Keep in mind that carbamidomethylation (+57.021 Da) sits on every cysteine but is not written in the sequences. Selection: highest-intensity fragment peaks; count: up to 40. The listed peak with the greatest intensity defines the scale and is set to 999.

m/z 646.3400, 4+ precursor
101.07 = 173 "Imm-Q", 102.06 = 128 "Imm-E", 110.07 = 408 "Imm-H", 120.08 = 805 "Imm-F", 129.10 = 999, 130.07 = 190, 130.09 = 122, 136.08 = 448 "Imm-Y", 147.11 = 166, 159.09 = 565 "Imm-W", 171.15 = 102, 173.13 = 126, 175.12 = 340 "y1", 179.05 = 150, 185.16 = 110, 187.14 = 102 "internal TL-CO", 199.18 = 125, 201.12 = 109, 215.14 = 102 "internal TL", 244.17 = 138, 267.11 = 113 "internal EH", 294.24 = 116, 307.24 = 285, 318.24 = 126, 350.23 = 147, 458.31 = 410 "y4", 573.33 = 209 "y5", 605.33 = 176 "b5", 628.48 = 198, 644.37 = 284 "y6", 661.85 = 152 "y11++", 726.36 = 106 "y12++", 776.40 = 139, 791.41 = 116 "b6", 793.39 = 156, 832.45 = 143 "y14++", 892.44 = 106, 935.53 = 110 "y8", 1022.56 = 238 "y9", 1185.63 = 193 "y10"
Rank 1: KFDTLWQLVEHYSYKADGLLR
Posterior probability: 99%
Modifications: none; Elemental formula: C121H180N30O33; Species: Homo sapiens; Observed mass: 2581.331 Da; Residues the ladder does not order: K1-L5, L8-V9, Y14-K15, G18-L20

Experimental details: Sample organism: Homo sapiens. Experimental condition: material: peripheral blood mononuclear cells; treatment: untreated control; extract: nuclear proteins; method: Q Exactive LC-MS/MS. For digestion, trypsin was used. The fragmentation method was HCD.